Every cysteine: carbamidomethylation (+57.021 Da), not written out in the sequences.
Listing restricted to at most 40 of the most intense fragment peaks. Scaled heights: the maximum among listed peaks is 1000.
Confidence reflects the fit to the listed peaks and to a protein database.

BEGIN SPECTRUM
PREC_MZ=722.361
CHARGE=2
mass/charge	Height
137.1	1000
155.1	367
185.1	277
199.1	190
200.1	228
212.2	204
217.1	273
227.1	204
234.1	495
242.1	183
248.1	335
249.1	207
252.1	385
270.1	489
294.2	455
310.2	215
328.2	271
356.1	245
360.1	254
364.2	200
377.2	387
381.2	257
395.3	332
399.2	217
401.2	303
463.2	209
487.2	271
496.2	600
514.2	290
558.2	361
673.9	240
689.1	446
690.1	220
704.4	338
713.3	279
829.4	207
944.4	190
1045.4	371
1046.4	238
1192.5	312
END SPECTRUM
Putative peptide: DK[Label:13C(6)15N(2)]FTDSAIAMNSK[Label:13C(6)15N(2)] (99%)
Formula: C48[13C]12H98N12[15N]4O22S
Monoisotopic mass: 1442.7046 Da
Cleavages seen: 9 of 12
Protein: Ataxin-2-like protein (ATXN2L, Q8WWM7)
Protein's organism: Homo sapiens
Stretches of unproven order: D1-K2, S6-I8
Peak annotations:
y(1)-18: 137.1
y(1): 155.1
b(2)-18: 234.1
y(2): 242.1
b(2): 252.1
y(3): 356.1
b(3)-18: 381.2
b(3): 399.2
y(4): 487.2
y(10)-18^2: 514.2
y(5): 558.2
p-18^2: 713.3
y(8): 829.4
y(9): 944.4
y(10): 1045.4
y(10) isotope: 1046.4
y(11): 1192.5

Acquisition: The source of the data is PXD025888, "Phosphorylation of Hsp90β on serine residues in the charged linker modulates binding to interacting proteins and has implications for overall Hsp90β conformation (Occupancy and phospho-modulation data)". Source organism: Homo sapiens. Spectra from Orbitrap Fusion. MS2 resolution: low (0.5 m/z tolerance).